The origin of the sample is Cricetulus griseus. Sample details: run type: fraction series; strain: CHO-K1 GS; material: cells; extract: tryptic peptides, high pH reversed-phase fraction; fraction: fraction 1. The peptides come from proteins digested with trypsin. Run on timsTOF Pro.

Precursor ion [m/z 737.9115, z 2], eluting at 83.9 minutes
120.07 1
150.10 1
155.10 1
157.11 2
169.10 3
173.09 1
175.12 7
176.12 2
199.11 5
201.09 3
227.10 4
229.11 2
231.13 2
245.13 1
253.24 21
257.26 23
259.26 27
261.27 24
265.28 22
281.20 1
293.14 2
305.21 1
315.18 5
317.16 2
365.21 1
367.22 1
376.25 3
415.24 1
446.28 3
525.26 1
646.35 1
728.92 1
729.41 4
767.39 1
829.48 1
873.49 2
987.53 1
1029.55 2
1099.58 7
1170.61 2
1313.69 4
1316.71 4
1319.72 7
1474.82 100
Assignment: (+304.21)-APEQVAEIASR - 90%
Formula: C57[13C]7H108N16[15N]2O21
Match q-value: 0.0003
Measured neutral mass: 1473.808 Da
Peaks accounted for:
120.07 1 unassigned
150.10 1 unassigned
155.10 1 unassigned
157.11 2 y(1)-H2O
169.10 3 unassigned
173.09 1 unassigned
175.12 7 y(1)
176.12 2 unassigned
199.11 5 unassigned
201.09 3 unassigned
227.10 4 unassigned
229.11 2 unassigned
231.13 2 unassigned
245.13 1 y(2)-NH3
253.24 21 unassigned
257.26 23 unassigned
259.26 27 unassigned
261.27 24 unassigned
265.28 22 unassigned
281.20 1 unassigned
293.14 2 unassigned
305.21 1 whole tag
315.18 5 y(3)-H2O
317.16 2 unassigned
365.21 1 unassigned
367.22 1 unassigned
376.25 3 b(1)
415.24 1 unassigned
446.28 3 y(4)
525.26 1 unassigned
646.35 1 y(6)
728.92 1 precursor-H2O^2
729.41 4 precursor-NH3^2
767.39 1 unassigned
829.48 1 b(5)
873.49 2 y(8)
987.53 1 unassigned
1029.55 2 b(7)
1099.58 7 y(10)
1170.61 2 unassigned
1313.69 4 unassigned
1316.71 4 unassigned
1319.72 7 unassigned
1474.82 100 precursor